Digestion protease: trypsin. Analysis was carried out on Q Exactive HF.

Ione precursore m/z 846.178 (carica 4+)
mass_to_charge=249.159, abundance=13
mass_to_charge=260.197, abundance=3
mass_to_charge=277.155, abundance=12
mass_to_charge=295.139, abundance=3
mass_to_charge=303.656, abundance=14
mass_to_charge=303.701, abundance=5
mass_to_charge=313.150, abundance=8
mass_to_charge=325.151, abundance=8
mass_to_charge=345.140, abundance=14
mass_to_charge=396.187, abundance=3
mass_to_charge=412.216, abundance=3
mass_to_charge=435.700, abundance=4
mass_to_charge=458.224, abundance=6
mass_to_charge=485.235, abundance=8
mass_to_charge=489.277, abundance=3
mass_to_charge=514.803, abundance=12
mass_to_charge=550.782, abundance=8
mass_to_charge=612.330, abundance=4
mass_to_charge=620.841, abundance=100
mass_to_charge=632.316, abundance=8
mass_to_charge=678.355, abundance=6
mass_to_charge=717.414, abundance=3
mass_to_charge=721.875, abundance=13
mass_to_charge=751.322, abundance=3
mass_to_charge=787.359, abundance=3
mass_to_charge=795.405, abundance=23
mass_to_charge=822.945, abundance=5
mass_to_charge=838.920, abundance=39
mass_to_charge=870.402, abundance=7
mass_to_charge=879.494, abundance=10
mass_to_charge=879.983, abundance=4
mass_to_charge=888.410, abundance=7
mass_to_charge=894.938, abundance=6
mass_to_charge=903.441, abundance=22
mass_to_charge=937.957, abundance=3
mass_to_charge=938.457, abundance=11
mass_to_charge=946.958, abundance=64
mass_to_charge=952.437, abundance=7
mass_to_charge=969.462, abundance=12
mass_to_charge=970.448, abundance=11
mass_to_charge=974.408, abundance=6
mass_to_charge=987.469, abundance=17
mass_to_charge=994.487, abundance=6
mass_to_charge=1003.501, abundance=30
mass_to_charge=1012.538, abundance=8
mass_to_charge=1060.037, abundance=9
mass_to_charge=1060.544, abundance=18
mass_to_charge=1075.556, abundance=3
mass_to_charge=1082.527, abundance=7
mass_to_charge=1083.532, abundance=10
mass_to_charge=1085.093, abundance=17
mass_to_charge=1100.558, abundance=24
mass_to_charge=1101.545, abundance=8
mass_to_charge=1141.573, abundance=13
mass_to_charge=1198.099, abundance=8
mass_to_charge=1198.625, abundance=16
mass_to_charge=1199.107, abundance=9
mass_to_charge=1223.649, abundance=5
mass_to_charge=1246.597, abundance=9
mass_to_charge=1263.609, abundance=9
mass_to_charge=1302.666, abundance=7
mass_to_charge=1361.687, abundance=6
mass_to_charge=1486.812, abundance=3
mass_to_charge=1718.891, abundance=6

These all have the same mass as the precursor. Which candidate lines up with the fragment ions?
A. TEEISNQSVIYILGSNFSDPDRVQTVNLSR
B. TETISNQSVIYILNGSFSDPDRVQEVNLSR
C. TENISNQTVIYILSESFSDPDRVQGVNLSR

Answer: C (TENISNQTVIYILSESFSDPDRVQGVNLSR). Count of matched b and y ions: 2 for A, 2 for B and 19 for C.

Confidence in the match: high
Fragment matches: 249.159 internal IY-CO, 277.155 internal IY, 345.140 b3, 458.224 b4, 489.277 y4, 514.803 y9 2+, 612.330 y11-NH3 2+, 620.841 y11 2+, 678.355 y12 2+, 721.875 y13 2+, 787.359 b7, 795.405 y14 2+, 838.920 y15 2+, 870.402 b8-H2O, 888.410 b8, 903.441 y16 2+, 937.957 y17-H2O 2+, 946.958 y17 2+, 969.462 b9-H2O, 970.448 b9-NH3, 987.469 b9, 994.487 y18-H2O 2+, 1003.501 y18 2+, 1060.037 y19 2+, 1060.544 y19 2+ isotope, 1083.532 b10-NH3, 1100.558 b10, 1141.573 y20 2+, 1223.649 y11-NH3, 1246.597 b11-NH3, 1263.609 b11